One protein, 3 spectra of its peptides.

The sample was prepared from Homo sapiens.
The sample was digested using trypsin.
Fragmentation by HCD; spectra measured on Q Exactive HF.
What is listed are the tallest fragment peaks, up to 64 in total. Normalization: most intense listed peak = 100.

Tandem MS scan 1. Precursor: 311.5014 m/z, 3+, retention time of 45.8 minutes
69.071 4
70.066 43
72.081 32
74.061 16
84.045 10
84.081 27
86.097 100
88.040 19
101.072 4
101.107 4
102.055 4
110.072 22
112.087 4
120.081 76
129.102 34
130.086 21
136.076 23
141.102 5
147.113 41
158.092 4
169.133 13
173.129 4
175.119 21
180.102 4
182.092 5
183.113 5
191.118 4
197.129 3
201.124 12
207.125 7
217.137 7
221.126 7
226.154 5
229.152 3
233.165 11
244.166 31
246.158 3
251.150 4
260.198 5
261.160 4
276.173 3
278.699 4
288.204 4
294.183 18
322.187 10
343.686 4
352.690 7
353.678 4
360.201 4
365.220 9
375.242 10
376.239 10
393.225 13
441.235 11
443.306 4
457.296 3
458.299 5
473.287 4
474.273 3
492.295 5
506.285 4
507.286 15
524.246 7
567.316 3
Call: DLHTTAFK - 98%
Assignments: y1 (147.113); y1(2+) (74.061); y2 (294.183); y3 (365.220); y3(2+) (183.113); y5 (567.316); y6(2+) (352.690); y1-H2O (129.102); y1-NH3 (130.086); y2-H2O (276.173); y6-H2O(2+) (343.686); a1 (88.040); a2 (201.124); int LH (251.150); imm K-NH3 (84.081); imm L/I (86.097); imm K (101.107); imm H (110.072); imm F (120.081)

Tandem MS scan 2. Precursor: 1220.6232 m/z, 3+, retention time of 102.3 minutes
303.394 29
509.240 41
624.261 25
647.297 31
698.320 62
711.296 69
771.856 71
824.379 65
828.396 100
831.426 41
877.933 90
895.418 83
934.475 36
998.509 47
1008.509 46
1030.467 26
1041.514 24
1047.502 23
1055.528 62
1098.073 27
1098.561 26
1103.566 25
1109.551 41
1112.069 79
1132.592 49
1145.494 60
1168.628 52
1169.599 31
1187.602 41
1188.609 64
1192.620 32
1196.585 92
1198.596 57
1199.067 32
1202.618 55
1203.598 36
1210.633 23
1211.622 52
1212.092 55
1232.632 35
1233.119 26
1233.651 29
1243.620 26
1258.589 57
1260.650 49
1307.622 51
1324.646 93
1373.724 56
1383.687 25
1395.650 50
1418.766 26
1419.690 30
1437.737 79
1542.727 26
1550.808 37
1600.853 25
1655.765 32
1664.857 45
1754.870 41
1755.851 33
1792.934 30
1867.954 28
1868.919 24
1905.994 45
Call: KEDELNSVDDIHFLVLQNLIQSTLALSDSQM(ox)K - 99%
Assignments: y4 (509.240); y5 (624.261); y6 (711.296); y7 (824.379); y8 (895.418); y9 (1008.509); y10 (1109.551); y11 (1196.585); y12 (1324.646); y13 (1437.737); y14 (1550.808); y15 (1664.857); y16 (1792.934); y17 (1905.994); b9 (1030.467); b10 (1145.494); b11 (1258.589); b12 (1395.650); b12(2+) (698.320); b13 (1542.727); b13(2+) (771.856); b14 (1655.765); b14(2+) (828.396); b15 (1754.870); b15(2+) (877.933); b16 (1867.954); b16(2+) (934.475); b17(2+) (998.509); b18(2+) (1055.528); b19(2+) (1112.069); b20(2+) (1168.628); b21(2+) (1232.632); b25(2+) (1418.766); y6-CH4SO (647.297); y8-CH4SO (831.426); y11-CH4SO (1132.592); y12-CH4SO (1260.650); y12-NH3 (1307.622); y13-CH4SO (1373.724); y13-H2O (1419.690); y15-CH4SO (1600.853); y21-H2O(2+) (1192.620); b19-NH3(2+) (1103.566)

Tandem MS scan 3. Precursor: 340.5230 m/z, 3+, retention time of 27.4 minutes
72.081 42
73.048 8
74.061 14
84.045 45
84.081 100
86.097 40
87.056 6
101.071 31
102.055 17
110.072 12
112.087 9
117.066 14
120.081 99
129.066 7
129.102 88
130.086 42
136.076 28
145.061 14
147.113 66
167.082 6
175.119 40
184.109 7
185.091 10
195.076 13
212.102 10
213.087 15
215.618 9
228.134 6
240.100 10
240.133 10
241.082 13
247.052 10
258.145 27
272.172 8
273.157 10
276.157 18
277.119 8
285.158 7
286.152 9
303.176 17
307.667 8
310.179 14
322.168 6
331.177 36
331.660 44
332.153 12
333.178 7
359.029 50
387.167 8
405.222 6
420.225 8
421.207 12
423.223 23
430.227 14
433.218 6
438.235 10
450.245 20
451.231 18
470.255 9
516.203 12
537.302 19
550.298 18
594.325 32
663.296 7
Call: KKGEFPGEK - 98%
Assignments: y1 (147.113); y1(2+) (74.061); y2 (276.157); y3 (333.178); y4 (430.227); y4(2+) (215.618); b2(2+) (129.102); y1-NH3 (130.086); y2-H2O (258.145); imm E-H2O (84.045); imm K-NH3 (84.081); imm E (102.055); imm F (120.081)

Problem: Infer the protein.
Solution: General transcription factor 3C polypeptide 1 (GTF3C1, Q12789).